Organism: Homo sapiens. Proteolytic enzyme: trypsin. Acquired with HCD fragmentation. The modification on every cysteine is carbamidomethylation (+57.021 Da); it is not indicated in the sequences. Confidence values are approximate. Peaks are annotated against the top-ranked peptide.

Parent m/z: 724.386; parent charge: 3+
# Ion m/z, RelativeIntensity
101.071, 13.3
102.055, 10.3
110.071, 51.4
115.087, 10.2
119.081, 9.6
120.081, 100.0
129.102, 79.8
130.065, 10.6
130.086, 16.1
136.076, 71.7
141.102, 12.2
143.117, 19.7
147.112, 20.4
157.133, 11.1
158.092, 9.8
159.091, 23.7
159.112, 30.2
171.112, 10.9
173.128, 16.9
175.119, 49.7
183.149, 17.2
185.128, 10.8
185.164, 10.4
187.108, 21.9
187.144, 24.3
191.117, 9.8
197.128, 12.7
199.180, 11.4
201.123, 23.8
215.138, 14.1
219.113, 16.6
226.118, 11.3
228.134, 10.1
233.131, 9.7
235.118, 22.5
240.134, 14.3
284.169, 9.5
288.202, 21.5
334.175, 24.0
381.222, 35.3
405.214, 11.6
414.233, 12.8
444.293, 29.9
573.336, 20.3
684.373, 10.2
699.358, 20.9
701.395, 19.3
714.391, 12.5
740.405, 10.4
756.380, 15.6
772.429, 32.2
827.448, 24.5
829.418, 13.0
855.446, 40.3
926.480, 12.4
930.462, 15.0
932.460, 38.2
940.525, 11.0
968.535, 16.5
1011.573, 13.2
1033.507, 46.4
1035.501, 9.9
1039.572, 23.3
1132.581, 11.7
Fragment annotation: y(1) +R 175.12; y(2) +I 288.20; y(4) +GV 444.29; y(5) +E 573.34; y(6) +Q 701.40; y(7) +A 772.43; y(8) +C 932.46; y(9) +T 1033.51; y(10) +V 1132.58; b(5) 699.36; b(6) +G 756.38; b(7) +V 855.45; b(8) +L 968.54; b(9) +A 1039.57; y(1)-NH3 158.09; y(6)-NH3 684.37; a(7) 827.45; a(9) 1011.57; imm. Q 101.07; imm. E 102.06; imm. W 159.09
Ranked matches:
- LWRQDGVLAVTCAQEGVIR	99%
Mods: only the fixed ones
Molecular formula: C94H155N29O28S
Source protein: Acyl-coenzyme A thioesterase 8 (ACOT8, O14734)
Position in protein: 291-309
Precursor neutral mass: 2170.136 Da
Residues whose order the peaks leave open: L1-D5, G16-V17